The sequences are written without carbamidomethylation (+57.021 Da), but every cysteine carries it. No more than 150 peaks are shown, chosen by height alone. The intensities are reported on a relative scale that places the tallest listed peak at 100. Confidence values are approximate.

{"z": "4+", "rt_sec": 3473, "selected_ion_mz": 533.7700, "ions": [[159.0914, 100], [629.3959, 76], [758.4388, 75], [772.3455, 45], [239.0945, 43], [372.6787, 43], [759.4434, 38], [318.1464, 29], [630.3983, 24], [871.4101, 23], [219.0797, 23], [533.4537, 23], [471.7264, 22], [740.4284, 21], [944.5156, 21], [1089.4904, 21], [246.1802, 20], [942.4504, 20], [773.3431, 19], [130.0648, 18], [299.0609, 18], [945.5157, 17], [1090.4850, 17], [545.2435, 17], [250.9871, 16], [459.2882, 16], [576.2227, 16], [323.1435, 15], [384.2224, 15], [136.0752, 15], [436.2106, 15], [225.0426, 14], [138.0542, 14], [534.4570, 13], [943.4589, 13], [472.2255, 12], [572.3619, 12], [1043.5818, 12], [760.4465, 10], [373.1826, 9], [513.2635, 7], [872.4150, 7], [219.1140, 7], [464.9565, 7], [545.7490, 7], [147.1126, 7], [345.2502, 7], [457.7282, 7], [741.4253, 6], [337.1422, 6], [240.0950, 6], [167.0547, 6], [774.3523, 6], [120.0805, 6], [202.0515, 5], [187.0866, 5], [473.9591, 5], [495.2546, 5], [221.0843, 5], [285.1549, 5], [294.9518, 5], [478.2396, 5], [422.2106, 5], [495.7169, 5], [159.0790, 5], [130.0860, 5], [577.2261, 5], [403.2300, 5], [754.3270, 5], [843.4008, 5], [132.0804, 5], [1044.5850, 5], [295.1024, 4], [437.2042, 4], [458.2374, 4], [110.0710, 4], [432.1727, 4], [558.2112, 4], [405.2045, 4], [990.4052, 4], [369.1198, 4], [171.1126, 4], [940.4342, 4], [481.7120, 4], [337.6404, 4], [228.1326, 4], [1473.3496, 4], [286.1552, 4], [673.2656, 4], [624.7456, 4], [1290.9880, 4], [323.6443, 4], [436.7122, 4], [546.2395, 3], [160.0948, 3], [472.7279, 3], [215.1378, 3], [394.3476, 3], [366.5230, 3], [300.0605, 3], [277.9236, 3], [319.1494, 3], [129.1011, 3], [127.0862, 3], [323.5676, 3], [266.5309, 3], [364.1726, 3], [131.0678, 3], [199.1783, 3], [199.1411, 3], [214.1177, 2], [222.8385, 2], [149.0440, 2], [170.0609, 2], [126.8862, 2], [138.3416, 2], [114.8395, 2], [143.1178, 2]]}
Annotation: y1 +K at 147.1126; y2 +V at 246.1802; y3 +V at 345.2502; y4 +N at 459.2882; y6 +GL at 629.3959; y7 +E at 758.4388; y8 +W at 944.5156; y9 +V at 1043.5818; b3 +YMH at 432.1727; b5 +SG at 576.2227; b6 +P at 673.2656; b6²⁺ at 337.1422; b7 +V at 772.3455; b8 +V at 871.4101; b8²⁺ at 436.2106; b9 +A at 942.4504; b9²⁺ at 471.7264; b10 +M[+15.9949] at 1089.4904; b10²⁺ at 545.2435; y1-H2O at 129.1011; y1-NH3 at 130.0860; y7-H2O at 740.4284; b5-H2O at 558.2112; b7-H2O at 754.3270; int. VA-CO at 143.1178; int. VA at 171.1126; int. NV at 214.1177; int. AM[+15.9949] at 219.0797; int. LN at 228.1326; int. GLN at 285.1549; int. VW at 286.1552; int. VAM[+15.9949] at 318.1464; int. GLNV at 384.2224; immonium H at 110.0710; immonium Y at 136.0752; immonium W at 159.0914; immonium W M+1 at 160.0948; int. VAM[+15.9949] M+1 at 319.1494; b6²⁺ M+1 at 337.6404; b8²⁺ M+1 at 436.7122; b9²⁺ M+1 at 472.2255; b9²⁺ M+2 at 472.7279; b10²⁺ M+1 at 545.7490; b5 M+1 at 577.2261; y6 M+1 at 630.3983; y7-H2O M+1 at 741.4253; y7 M+1 at 759.4434; y7 M+2 at 760.4465; b7 M+1 at 773.3431; b7 M+2 at 774.3523; b8 M+1 at 872.4150; b9 M+1 at 943.4589; y8 M+1 at 945.5157; y9 M+1 at 1044.5850; b10 M+1 at 1090.4850
Interpretation: YMHSGPVVAM[+15.9949]VWEGLNVVK
Estimated probability: 99%
PTMs: oxidation on M10
Formula: C97H150N24O26S2
Calculated monoisotopic mass: 2131.0595 Da
Mass error: -4.0 ppm
Intensity explained: 66%
Backbone bonds with an ion: 14 of 18
Source protein: Nucleoside diphosphate kinase A (NME1, P15531)
Position in protein: 67-85
Residues whose order the peaks leave open: Y1-H3, S4-G5, G14-L15

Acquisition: The material is from Homo sapiens. The protease used was trypsin. Fragmentation method: HCD.